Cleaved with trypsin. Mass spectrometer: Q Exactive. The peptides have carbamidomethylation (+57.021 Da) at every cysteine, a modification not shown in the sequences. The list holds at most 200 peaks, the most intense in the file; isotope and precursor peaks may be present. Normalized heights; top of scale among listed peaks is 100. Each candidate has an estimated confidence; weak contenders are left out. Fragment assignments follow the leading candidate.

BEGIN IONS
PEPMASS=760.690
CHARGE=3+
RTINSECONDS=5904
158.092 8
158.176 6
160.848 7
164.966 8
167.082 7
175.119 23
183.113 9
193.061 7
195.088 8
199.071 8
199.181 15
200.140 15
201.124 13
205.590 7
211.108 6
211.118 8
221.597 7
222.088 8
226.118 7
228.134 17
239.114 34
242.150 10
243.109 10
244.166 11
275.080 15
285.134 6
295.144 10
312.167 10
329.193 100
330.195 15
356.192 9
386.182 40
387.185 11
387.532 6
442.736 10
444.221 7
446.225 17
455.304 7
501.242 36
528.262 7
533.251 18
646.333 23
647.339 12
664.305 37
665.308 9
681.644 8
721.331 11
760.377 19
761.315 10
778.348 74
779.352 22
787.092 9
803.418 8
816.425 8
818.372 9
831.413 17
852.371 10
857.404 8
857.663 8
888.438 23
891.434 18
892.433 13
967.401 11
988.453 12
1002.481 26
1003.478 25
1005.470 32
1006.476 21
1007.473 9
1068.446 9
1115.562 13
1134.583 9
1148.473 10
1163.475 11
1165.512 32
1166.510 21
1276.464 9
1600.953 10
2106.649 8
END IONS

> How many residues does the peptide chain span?
20 residues long.

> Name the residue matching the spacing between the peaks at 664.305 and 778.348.
Subtraction gives 114.043, which matches the residue mass of asparagine (N) (114.043).

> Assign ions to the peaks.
{"175.12": "y1 +R", "329.19": "y3 +GP", "444.22": "y4 +D", "501.24": "y5 +G", "664.31": "y6 +Y", "778.35": "y7 +N", "891.43": "y8 +L", "446.23": "y8 2+", "1005.47": "y9 +N", "1165.51": "y10 +C", "239.11": "b2 +TH", "386.18": "b3 +F", "533.25": "b4 +F", "646.33": "b5 +L", "831.41": "b7 +NA", "888.44": "b8 +G", "1002.48": "b9 +N", "1115.56": "b10 +L", "158.09": "y1-NH3", "312.17": "y3-NH3", "988.45": "y9-NH3", "1148.47": "y10-NH3", "211.12": "a2", "803.42": "a7", "200.14": "internal-LN-CO", "228.13": "internal-LN", "243.11": "internal-NAG", "275.08": "internal-CN", "285.13": "internal-HF", "295.14": "internal-FF", "356.19": "internal-LNAG", "330.20": "y3 isotope", "387.19": "b3 isotope", "647.34": "b5 isotope", "665.31": "y6 isotope", "779.35": "y7 isotope", "892.43": "y8 isotope", "1003.48": "b9 isotope", "1006.48": "y9 isotope", "1007.47": "y9 2nd isotope", "1166.51": "y10 isotope"}

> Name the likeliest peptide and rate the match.
1. THFFLNAGNLCNLNYGDGPR (prob. 99%)